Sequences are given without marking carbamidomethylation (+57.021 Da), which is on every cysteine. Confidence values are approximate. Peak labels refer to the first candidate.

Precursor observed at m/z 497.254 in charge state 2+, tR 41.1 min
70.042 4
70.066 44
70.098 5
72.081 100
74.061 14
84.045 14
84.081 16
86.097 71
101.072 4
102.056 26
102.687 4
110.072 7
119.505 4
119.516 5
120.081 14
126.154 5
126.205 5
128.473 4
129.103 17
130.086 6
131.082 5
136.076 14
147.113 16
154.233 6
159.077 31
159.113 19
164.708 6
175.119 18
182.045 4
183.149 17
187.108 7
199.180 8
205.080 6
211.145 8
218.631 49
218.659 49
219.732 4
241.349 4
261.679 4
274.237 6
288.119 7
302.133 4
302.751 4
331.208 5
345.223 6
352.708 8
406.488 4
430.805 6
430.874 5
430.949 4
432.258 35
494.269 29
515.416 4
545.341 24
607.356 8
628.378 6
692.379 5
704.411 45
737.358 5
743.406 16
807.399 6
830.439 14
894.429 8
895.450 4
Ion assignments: 175.12: y1+, 345.22: y3+, 432.26: y4+, 545.34: y5+, 692.38: y6+, 807.40: y7+, 894.43: y8+, 187.11: b2+, 302.13: b3+, 628.38: y6-CH4SO+, 743.41: y7-CH4SO+, 830.44: y8-CH4SO+, 159.11: a2+, 72.08: Imm-V, 86.10: Imm-L/I
Assignment: VSDM[+15.9949]ISGLR
Reliability: 99%
Theoretical neutral mass: 992.4961 Da | Explained intensity: 37% | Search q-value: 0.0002 | Stretches of unproven order: G7-L8

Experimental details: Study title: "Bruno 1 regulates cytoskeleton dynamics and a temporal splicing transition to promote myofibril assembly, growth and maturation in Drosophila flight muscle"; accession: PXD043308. Species: Drosophila melanogaster. Sample conditions: material: flight muscle. The proteins had been digested by trypsin. Mass spectrometer Q Exactive HF, fragmentation HCD.